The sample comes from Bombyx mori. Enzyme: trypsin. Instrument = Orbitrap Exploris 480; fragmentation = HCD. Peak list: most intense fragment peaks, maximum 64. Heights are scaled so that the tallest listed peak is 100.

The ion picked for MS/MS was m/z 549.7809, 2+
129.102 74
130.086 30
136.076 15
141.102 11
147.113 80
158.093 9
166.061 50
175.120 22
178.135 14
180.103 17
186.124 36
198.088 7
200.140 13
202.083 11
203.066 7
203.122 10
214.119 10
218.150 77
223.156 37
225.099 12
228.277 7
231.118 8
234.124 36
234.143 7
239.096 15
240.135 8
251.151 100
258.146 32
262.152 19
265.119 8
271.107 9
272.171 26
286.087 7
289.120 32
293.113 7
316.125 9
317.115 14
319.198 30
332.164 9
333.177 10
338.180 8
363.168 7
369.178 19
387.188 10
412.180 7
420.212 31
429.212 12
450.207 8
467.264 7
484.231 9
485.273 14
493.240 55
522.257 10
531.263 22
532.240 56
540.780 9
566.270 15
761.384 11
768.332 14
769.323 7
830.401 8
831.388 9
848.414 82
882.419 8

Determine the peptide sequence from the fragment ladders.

The precursor has m/z 549.7809 and charge 2+, which gives a neutral mass of 1097.547 Da.

Beginning at water plus a proton (19.018), read the y ions from the C-terminus:
y1 147.113: +128.095 = K
y2 218.150: +71.037 = A
y3 333.177: +115.027 = D
y4 420.212: +87.035 = S
y 761.384: +341.172 = an unresolved gap
y 848.414: +87.030 = S
From the final y ion to the full peptide (MH+): 250.14 = a gap that fits H + L/I (order open)

In the b series, reading runs from the N-terminus and begins at a proton (1.007):
b2 251.151: +250.144 = a gap that fits H + L/I (order open)
b3 338.180: +87.029 = S
b5 566.270: +228.090 = a gap that fits M + P, or N + N (order open)

Given the precursor mass, the b ion at 566.270 and the y ion at 420.212 break bonds that are 113.08 apart: L/I

The steps fix {250.144}S{228.090}LSDAK, where a mass stands for residues that they leave open. Read L as L or I.

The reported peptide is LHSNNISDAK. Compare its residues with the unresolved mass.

250.144 = LH (calculated 250.143)
228.090 = NN (calculated 228.086)
Whole peptide: calculated 1097.547 Da, measured 1097.547.

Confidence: high
Assignments: y(1)-18 at 129.10; y(1)-17 at 130.09; y(1) at 147.11; y(2)-18 at 200.14; internal SN at 202.08; internal SD at 203.07; y(2) at 218.15; a(2) at 223.16; internal HS at 225.10; b(2) at 251.15; y(5)-18^2 at 258.15; internal SNN at 316.13; y(3) at 333.18; b(3) at 338.18; internal ISDA at 387.19; y(4) at 420.21; internal SNNI at 429.21; y(9)-18^2 at 484.23; y(9)^2 at 493.24; parent-18^2 at 540.78; b(5) at 566.27; y(7) at 761.38; y(8)-18 at 830.40; y(8)-17 at 831.39; y(8) at 848.41